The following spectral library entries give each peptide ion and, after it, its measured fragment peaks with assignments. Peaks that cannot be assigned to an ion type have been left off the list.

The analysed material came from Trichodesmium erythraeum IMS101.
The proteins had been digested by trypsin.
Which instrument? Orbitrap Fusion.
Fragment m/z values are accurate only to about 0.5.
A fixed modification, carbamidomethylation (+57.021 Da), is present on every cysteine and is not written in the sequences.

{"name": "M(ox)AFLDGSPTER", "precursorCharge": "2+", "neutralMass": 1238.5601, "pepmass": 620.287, "mz": [175.1,191.1,219.1,348.1,366.1,367.1,485.2,502.3,503.2,572.2,589.3,590.2,628.3,629.2,646.3,647.3,744.3,761.3,856.4,874.4,875.4,1003.5,1021.4,1092.5,1093.5], "intensity": [141,390,500,88,554,94,201,255,47,29,110,37,39,45,999,277,73,971,52,816,229,28,602,134,56], "label": ["y1","a2","b2","b3-H2O","b3","b3 iso1","y4-NH3","y4","y4 iso1","y5-NH3","y5","y5 iso1","y6-H2O","y6-NH3","y6","y6 iso1","y7-NH3","y7","y8-H2O","y8","y8 iso1","y9-H2O","y9","y10","y10 iso1"]}
How sure: firm

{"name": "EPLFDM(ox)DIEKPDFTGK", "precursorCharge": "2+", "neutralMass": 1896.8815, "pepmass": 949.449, "mz": [129.1,186.0,204.2,209.0,305.2,340.1,452.2,459.2,461.1,469.2,567.2,584.3,585.2,647.2,664.3,665.3,731.3,774.3,792.3,793.3,903.4,921.4,922.4,1034.5,1558.7], "intensity": [100,150,253,90,187,117,300,133,119,99,201,276,121,113,999,315,83,77,366,209,100,327,145,111,118], "label": ["y1-H2O","y2-H2O","y2","b2-H2O","y3","b3","y4","a4","y8 2+","b4-H2O","y5","b5-H2O","b5-H2O iso1","y6-NH3","y6","y6 iso1","b6-H2O","y7-H2O","y7","y7 iso1","y8-H2O","y8","y8 iso1","y9","y13"]}
How sure: firm

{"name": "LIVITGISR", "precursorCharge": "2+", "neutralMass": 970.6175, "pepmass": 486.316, "mz": [157.1,175.1,199.1,227.1,326.1,432.2,516.2,533.3,534.3,646.4,727.5,745.4,858.6], "intensity": [58,138,588,399,128,218,101,552,212,475,48,999,84], "label": ["y1-H2O","y1","a2","b2","b3","y4","y5-NH3","y5","y5 iso1","y6","y7-H2O","y7","y8"]}
How sure: firm

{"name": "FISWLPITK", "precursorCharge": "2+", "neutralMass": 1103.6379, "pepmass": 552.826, "mz": [129.0,147.1,159.1,233.2,248.1,261.1,330.2,348.2,361.2,379.2,440.3,458.3,534.2,571.3,757.4,758.4,844.4,845.5,957.6], "intensity": [30,34,36,745,181,90,31,27,44,139,55,999,27,195,83,28,426,212,25], "label": ["y1-H2O","y1","imm. W","a2","y2","b2","b3-H2O","b3","y3","y6 2+","y4-H2O","y4","b4","y5","y6","y6 iso1","y7","y7 iso1","y8"]}
How sure: firm